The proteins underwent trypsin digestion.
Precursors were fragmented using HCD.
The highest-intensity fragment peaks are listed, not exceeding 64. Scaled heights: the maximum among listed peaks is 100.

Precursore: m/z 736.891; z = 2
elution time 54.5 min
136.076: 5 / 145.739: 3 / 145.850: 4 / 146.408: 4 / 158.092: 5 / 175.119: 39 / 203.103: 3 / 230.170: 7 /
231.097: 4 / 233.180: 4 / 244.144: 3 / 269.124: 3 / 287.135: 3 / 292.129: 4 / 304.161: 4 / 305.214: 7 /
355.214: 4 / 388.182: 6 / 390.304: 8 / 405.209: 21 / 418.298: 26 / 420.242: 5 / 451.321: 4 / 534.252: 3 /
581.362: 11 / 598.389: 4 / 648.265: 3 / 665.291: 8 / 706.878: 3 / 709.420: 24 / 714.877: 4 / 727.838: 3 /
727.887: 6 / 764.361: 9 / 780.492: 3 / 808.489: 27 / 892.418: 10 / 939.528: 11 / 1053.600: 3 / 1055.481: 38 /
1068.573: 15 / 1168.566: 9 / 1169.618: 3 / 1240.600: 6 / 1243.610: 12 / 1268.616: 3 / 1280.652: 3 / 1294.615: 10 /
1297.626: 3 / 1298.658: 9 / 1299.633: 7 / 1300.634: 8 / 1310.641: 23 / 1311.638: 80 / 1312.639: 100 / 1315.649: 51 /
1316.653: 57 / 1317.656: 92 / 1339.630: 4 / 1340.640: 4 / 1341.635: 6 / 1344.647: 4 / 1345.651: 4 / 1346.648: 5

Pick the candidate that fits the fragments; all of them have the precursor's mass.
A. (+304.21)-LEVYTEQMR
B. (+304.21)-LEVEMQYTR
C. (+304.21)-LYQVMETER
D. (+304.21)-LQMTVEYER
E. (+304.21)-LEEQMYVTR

Which one? C, (+304.21)-LYQVMETER. b and y ions matched: 4 for A, 4 for B, 16 for C, 6 for D and 4 for E.

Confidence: 0.99
Ions assigned: y_1 +R = 175.12, y_2 +E = 304.16, y_3 +T = 405.21, y_4 +E = 534.25, y_5 +M = 665.29, y_6 +V = 764.36, y_7 +Q = 892.42, y_8 +Y = 1055.48, b_1 +(+304.21)-L = 418.30, b_2 +Y = 581.36, b_3 +Q = 709.42, b_4 +V = 808.49, b_5 +M = 939.53, b_6 +E = 1068.57, b_7 +T = 1169.62, b_8 +E = 1298.66, y_1-NH3 = 158.09, y_2-NH3 = 287.14, y_3-NH3 = 388.18, y_5-NH3 = 648.27, b_8-H2O = 1280.65, a_1 = 390.30, a_4 = 780.49, parent-H2O++ = 727.89, imm. Y = 136.08, intact tag = 305.21